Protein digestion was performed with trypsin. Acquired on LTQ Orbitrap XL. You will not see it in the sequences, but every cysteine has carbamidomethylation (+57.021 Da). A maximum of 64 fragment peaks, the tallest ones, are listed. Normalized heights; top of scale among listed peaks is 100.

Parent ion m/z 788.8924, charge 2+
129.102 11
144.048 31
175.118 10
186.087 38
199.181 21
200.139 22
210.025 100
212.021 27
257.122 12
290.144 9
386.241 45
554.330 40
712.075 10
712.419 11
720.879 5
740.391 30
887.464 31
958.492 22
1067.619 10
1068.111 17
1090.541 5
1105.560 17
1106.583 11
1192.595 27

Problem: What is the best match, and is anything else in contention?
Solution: GQAQSFAFGEPAPAAK
How sure: confident
Not ruled out: n/a

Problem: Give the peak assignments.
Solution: 386.241 (y4); 554.330 (y6); 186.087 (b2); 887.464 (y9); 740.391 (y8); 1192.595 (y12); 958.492 (y10); 200.139 (y2-H2O); 1105.560 (y11); 257.122 (b3); 129.102 (y1-H2O)

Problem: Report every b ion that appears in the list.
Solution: b2 and b3.

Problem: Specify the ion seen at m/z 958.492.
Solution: m/z 958.492: y10, the last 10 residues (AFGEPAPAAK), charge 1+.